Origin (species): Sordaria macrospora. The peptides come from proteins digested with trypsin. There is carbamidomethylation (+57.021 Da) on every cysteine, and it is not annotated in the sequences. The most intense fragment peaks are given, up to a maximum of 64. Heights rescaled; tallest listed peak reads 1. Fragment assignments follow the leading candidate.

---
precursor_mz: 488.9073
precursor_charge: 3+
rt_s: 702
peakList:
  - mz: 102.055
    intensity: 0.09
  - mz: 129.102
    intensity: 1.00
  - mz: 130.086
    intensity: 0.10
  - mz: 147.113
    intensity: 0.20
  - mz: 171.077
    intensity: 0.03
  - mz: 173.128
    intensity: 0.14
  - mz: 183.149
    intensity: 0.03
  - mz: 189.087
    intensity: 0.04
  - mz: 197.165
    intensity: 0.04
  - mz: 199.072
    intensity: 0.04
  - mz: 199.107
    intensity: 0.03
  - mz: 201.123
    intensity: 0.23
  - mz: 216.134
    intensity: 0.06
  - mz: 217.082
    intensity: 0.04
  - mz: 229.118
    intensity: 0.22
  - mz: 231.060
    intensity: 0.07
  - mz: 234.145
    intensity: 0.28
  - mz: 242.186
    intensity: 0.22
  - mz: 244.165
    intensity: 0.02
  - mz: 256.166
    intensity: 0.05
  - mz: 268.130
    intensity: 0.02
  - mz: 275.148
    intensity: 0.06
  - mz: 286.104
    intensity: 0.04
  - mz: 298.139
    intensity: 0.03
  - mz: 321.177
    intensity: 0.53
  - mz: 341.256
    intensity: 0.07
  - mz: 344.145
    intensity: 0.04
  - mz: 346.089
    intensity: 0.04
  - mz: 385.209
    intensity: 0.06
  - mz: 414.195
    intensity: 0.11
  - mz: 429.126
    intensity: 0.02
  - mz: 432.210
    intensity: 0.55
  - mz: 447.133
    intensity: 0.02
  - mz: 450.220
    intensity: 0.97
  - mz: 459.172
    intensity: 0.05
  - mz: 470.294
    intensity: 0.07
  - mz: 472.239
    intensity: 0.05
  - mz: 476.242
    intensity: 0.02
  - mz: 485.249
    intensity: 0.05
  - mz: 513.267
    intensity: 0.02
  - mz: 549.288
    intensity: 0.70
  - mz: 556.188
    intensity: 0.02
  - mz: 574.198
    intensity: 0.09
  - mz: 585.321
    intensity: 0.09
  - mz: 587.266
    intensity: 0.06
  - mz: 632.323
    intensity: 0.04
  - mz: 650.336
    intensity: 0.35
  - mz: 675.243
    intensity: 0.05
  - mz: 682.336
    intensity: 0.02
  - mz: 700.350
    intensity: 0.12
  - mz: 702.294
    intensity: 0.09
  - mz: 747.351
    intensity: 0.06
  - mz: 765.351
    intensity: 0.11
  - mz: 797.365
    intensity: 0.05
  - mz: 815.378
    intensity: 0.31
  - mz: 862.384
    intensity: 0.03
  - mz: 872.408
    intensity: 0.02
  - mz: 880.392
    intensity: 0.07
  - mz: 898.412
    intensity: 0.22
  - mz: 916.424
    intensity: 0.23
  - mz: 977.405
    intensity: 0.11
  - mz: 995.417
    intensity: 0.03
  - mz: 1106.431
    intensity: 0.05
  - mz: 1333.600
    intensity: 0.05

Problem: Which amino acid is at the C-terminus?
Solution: It is lysine (K).

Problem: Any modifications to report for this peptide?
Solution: No, nothing to report.

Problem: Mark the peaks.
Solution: y1 at 147.113; y2 at 234.145; y3 at 321.177; y4 at 450.220; y5 at 549.288; y5^2 at 275.148; y6 at 650.336; y8 at 880.392; y9 at 995.417; b2 at 242.186; b3 at 341.256; b4 at 470.294; b5 at 585.321; b6 at 700.350; b7 at 815.378; b8 at 916.424; y1-H2O at 129.102; y1-NH3 at 130.086; y2-H2O at 216.134; y4-H2O at 432.210; y6-H2O at 632.323; y7-H2O at 747.351; y8-H2O at 862.384; y9-H2O at 977.405; y12-H2O at 1333.600; b6-H2O at 682.336; b7-H2O at 797.365; b8-H2O at 898.412; internal-TV-CO at 173.128; internal-DT-CO at 189.087; internal-DT-H2O at 199.072; internal-TV at 201.123; internal-DT at 217.082; internal-VE at 229.118; internal-DD at 231.060; internal-VED at 344.145; internal-DDD at 346.089; internal-DDDT at 447.133; internal-VEDD at 459.172; internal-KVED at 472.239; imm E at 102.055

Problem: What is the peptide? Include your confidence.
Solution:
1. LKVEDDDTVESSK (firm)